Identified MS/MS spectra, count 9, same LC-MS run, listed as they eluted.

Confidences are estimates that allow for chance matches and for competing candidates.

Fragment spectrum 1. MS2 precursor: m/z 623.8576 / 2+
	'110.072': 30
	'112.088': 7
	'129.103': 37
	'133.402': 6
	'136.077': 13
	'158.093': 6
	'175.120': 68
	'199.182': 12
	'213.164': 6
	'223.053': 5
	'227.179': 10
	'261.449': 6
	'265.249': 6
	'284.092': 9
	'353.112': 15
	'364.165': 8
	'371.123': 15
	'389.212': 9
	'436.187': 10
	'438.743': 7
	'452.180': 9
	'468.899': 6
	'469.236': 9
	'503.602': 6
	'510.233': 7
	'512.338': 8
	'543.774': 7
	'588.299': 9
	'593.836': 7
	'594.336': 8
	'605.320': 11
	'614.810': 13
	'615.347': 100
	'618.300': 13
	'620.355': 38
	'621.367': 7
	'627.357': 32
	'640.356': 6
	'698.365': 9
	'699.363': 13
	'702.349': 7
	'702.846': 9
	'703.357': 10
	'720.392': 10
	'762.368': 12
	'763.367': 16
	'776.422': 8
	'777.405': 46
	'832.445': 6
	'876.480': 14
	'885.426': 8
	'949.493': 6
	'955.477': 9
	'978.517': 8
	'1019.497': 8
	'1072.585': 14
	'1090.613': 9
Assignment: RLNKDQFVAR
Conf.: 90%
Elemental formula: C54H91N19O15 | Calculated mass: 1245.6942 Da | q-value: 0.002 | Measured neutral mass: 1245.701 Da
Ions assigned: 112.088 -> R-NH3 immonium | 158.093 -> y1-NH3 | 175.120 -> y1 | 512.338 -> b4 | 615.347 -> prec-NH3 2+ | 620.355 -> y5 | 627.357 -> b5 | 1072.585 -> b9 | 1090.613 -> y9

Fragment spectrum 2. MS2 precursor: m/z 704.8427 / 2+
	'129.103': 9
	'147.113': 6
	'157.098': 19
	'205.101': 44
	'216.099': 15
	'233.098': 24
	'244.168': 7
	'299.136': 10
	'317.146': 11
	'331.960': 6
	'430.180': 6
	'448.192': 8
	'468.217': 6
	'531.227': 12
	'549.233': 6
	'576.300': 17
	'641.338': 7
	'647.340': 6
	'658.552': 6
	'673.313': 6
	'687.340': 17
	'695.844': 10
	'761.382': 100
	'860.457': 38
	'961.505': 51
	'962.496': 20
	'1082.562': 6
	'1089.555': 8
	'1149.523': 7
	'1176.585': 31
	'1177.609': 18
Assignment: TMSQTVGGAGGSVEK
Conf.: 99%
Elemental formula: C56H97N17O23S | Calculated mass: 1407.6664 Da | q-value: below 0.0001 | Measured neutral mass: 1407.671 Da
Ions assigned: 129.103 -> y1-H2O | 147.113 -> y1 | 157.098 -> int(VG) | 205.101 -> a2 | 216.099 -> int(SQ) | 233.098 -> b2 | 299.136 -> int(SQT-H2O) | 317.146 -> int(SQT) | 430.180 -> b4-H2O | 448.192 -> b4 | 531.227 -> b5-H2O | 549.233 -> b5 | 576.300 -> y6 | 647.340 -> y7 | 687.340 -> y8-NH3 | 695.844 -> prec-H2O 2+ | 761.382 -> y9 | 860.457 -> y10 | 961.505 -> y11 | 1089.555 -> y12 | 1176.585 -> y13

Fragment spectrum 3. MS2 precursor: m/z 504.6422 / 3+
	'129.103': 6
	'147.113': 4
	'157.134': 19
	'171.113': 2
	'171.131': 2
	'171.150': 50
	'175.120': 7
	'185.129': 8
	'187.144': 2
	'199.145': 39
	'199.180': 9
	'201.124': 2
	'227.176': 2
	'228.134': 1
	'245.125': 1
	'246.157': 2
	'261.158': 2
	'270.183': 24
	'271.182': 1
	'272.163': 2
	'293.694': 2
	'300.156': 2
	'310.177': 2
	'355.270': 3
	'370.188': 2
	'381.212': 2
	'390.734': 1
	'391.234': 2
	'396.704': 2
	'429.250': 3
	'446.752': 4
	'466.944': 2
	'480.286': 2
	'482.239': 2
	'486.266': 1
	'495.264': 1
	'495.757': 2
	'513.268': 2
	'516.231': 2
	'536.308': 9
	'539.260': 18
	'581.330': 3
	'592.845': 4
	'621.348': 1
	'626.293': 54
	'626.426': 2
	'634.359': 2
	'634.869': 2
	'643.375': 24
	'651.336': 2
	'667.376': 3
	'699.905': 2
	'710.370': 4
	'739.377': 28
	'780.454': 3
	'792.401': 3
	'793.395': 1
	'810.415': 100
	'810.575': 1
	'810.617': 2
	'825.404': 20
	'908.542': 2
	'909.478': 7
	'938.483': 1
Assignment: LITLGKQGDLAARR
Conf.: 90%
Elemental formula: C65H118N22O19 | Calculated mass: 1510.8944 Da | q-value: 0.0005 | Measured neutral mass: 1510.905 Da
Ions assigned: 175.120 -> y1 | 199.180 -> a2 | 227.176 -> b2 | 293.694 -> y5 2+ | 429.250 -> y12 3+ | 466.944 -> y13 3+ | 536.308 -> y10 2+ | 592.845 -> y11 2+ | 626.426 -> b6 | 634.359 -> y12-H2O 2+ | 634.869 -> y12-NH3 2+ | 643.375 -> y12 2+ | 699.905 -> y13 2+
Probably co-isolated: ALDETVAYK [z=2] - 147.113 -> y1 | 185.129 -> b2 | 300.156 -> b3 | 310.177 -> y2 | 381.212 -> y3 | 480.286 -> y4 | 581.330 -> y5 | 710.370 -> y6 | 825.404 -> y7 | 938.483 -> y8

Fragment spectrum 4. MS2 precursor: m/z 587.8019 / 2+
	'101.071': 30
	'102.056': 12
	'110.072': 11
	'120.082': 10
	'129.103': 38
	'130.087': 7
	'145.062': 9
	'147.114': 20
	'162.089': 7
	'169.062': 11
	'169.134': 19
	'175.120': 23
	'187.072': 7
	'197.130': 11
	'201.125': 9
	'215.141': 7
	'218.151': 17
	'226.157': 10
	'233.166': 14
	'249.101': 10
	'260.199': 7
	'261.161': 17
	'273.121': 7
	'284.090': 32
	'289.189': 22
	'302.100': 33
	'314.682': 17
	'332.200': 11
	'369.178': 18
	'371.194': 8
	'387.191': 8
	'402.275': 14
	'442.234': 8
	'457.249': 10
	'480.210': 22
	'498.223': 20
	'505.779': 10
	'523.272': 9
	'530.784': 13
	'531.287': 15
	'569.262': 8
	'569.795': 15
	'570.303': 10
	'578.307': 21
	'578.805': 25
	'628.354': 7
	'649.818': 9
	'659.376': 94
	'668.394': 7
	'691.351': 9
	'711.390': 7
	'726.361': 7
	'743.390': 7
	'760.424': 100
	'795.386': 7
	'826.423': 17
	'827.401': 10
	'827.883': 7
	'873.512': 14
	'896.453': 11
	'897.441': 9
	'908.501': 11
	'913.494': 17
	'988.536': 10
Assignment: EGDLTAGEIAAK
Conf.: 99%
Elemental formula: C49H83N13O20 | Calculated mass: 1173.5877 Da | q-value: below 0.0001 | Measured neutral mass: 1173.589 Da
Ions assigned: 102.056 -> a1 | 129.103 -> y1-H2O | 130.087 -> y1-NH3 | 147.114 -> y1 | 169.062 -> b2-H2O | 187.072 -> b2 | 197.130 -> int(LT-H2O) | 201.125 -> y2-NH3 | 215.141 -> int(LT) | 218.151 -> y2 | 284.090 -> b3-H2O | 289.189 -> y3 | 302.100 -> b3 | 371.194 -> int(AGEI) | 387.191 -> int(GDLT) | 402.275 -> y4 | 498.223 -> b5-H2O | 569.262 -> b6-H2O | 578.805 -> prec-H2O 2+ | 659.376 -> y7 | 743.390 -> y8-NH3 | 760.424 -> y8 | 873.512 -> y9 | 988.536 -> y10

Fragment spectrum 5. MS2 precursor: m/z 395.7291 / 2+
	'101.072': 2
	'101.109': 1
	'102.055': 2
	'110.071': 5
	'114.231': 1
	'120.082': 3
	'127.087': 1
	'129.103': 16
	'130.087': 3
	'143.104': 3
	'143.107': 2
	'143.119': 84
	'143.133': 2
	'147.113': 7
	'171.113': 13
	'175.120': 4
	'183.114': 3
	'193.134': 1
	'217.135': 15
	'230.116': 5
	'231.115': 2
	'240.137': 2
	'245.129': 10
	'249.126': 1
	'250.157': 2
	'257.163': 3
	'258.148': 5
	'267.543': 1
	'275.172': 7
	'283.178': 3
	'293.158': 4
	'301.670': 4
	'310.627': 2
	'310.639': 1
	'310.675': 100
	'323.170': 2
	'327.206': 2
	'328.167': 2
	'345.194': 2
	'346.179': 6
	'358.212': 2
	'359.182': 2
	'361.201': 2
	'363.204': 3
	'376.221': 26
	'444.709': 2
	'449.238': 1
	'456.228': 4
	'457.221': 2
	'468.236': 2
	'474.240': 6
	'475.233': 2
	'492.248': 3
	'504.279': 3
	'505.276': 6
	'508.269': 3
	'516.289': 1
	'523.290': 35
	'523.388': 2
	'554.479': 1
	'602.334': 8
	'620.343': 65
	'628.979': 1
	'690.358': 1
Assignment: GLPFTQK
Conf.: 99%
Elemental formula: C37H59N9O10 | Calculated mass: 789.4385 Da | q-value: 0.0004 | Measured neutral mass: 789.444 Da
Ions assigned: 101.072 -> Q immonium | 101.109 -> K immonium | 120.082 -> F immonium | 129.103 -> y1-H2O | 130.087 -> y1-NH3 | 143.119 -> a2 | 147.113 -> y1 | 171.113 -> b2 | 217.135 -> int(PF-CO) | 230.116 -> int(TQ) | 231.115 -> int(FT-H2O) | 245.129 -> int(PF) | 249.126 -> int(FT) | 250.157 -> b3-H2O | 257.163 -> y2-H2O | 258.148 -> y2-NH3 | 275.172 -> y2 | 301.670 -> y5-H2O 2+ | 310.675 -> y5 2+ | 328.167 -> int(PFT-H2O) | 346.179 -> int(PFT) | 358.212 -> y3-H2O | 376.221 -> y3 | 474.240 -> int(PFTQ) | 505.276 -> y4-H2O | 516.289 -> b5 | 523.290 -> y4 | 602.334 -> y5-H2O | 620.343 -> y5

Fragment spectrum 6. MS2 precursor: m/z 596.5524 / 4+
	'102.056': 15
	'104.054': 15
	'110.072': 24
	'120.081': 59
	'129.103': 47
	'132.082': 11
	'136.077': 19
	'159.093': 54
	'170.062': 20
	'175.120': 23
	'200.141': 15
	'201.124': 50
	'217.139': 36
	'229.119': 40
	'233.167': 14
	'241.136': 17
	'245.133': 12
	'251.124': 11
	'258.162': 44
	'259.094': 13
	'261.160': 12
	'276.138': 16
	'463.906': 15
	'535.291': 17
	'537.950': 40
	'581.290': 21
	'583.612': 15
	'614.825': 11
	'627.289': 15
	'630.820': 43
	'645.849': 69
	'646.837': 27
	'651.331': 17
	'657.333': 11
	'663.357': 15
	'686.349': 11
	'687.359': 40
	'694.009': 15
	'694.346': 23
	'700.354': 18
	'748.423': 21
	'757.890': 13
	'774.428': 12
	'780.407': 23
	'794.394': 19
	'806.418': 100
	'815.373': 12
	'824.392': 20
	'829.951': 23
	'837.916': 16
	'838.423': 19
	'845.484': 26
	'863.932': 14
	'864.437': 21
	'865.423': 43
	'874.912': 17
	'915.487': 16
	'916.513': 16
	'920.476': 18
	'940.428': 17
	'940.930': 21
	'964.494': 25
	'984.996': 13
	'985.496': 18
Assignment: WVEELDPSHPVRASFEETVR
Conf.: 90%
Elemental formula: C106H159N29O34 | Calculated mass: 2382.1604 Da | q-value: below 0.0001 | Measured neutral mass: 2382.180 Da
Ions assigned: 102.056 -> E immonium | 110.072 -> H immonium | 120.081 -> F immonium | 159.093 -> W immonium | 175.120 -> y1 | 258.162 -> a2 | 537.950 -> y14 3+ | 645.849 -> y11 2+ | 657.333 -> b5 | 757.890 -> y13 2+ | 806.418 -> y14 2+ | 863.932 -> y15 2+ | 864.437 -> y15 2+ isotope | 920.476 -> y16 2+ | 984.996 -> y17 2+ | 985.496 -> y17 2+ isotope
Probably co-isolated: DIVAMQGPFSK [z=2] - 229.119 -> b2 | 535.291 -> y5 | 794.394 -> y7 | 865.423 -> y8 | 964.494 -> y9

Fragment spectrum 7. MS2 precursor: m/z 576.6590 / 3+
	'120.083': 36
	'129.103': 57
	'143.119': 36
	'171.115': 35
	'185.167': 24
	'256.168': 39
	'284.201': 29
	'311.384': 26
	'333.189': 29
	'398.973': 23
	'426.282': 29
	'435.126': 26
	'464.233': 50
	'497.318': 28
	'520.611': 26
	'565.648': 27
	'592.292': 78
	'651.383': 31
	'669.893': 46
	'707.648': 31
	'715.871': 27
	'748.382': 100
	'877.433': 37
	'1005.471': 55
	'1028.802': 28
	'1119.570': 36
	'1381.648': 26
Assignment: GLLAALALGAEGVQMGTR
Conf.: 90%
Elemental formula: C74H130N22O23S | Calculated mass: 1726.9400 Da | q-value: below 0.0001 | Measured neutral mass: 1726.955 Da
Ions assigned: 143.119 -> a2 | 171.115 -> b2 | 256.168 -> int(LAA) | 284.201 -> b3 | 333.189 -> y3 | 426.282 -> b5 | 464.233 -> y4 | 592.292 -> y5 | 748.382 -> y7 | 877.433 -> y8 | 1005.471 -> y10

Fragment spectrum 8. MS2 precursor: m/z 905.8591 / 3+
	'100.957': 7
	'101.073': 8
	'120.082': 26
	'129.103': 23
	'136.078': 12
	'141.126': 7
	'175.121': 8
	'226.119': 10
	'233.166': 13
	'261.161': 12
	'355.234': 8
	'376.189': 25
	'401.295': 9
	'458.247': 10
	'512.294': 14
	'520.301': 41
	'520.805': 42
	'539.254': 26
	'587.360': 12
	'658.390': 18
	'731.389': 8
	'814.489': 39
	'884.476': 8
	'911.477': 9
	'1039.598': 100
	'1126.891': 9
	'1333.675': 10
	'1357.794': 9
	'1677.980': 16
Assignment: IFDYIGAQKPILGFLPQGVAADLIR
Conf.: 90%
Elemental formula: C129H203N31O33 | Calculated mass: 2714.5160 Da | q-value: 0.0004 | Measured neutral mass: 2714.555 Da
Ions assigned: 101.073 -> Q immonium | 120.082 -> F immonium | 136.078 -> Y immonium | 175.121 -> y1 | 226.119 -> int(PQ) | 233.166 -> a2 | 261.161 -> b2 | 376.189 -> b3 | 401.295 -> y3 | 520.301 -> y10 2+ | 520.805 -> y10 2+ isotope | 539.254 -> b4 | 587.360 -> y5 | 658.390 -> y6 | 814.489 -> y8 | 1039.598 -> y10

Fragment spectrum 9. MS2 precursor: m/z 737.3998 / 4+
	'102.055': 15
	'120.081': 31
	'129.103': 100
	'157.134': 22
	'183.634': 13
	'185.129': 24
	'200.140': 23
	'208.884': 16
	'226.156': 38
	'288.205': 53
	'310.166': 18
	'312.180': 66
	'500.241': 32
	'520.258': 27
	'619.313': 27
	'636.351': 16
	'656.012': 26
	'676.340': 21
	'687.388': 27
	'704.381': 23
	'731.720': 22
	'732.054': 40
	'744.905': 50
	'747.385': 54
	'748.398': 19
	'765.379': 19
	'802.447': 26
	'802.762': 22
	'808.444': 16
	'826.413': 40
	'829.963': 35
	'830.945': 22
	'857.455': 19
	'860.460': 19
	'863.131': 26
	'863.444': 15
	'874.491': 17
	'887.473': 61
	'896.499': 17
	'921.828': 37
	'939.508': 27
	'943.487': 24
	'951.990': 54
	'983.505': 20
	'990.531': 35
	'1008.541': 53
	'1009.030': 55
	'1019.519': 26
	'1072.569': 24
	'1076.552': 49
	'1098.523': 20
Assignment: LAPFGAFVQLEDGIDALIHISQLADHR
Conf.: 99%
Elemental formula: C134H208N36O39 | Calculated mass: 2945.5399 Da | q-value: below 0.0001 | Measured neutral mass: 2945.570 Da
Ions assigned: 102.055 -> E immonium | 120.081 -> F immonium | 157.134 -> a2 | 185.129 -> b2 | 312.180 -> y2 | 520.258 -> int(PFGAF) | 687.388 -> y12 2+ | 704.381 -> b7 | 744.905 -> y13 2+ | 748.398 -> y20 3+ | 826.413 -> y7 | 829.963 -> y15 2+ | 887.473 -> y16 2+ | 939.508 -> y8 | 943.487 -> y17-NH3 2+ | 951.990 -> y17 2+ | 1008.541 -> y18 2+ | 1072.569 -> y19 2+ | 1076.552 -> y9

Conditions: organism=Acididesulfobacillus acetoxydans. Conditions of this sample: strain: DSM 29876; material: cells; medium: anoxic basal medium with glycerol and yeast extract; time: mid-exponential phase; treatment: nitrate as electron acceptor (20 mM nitrate). Digestion of the proteins employed trypsin. Fragmentation by HCD; spectra measured on Orbitrap Exploris 480.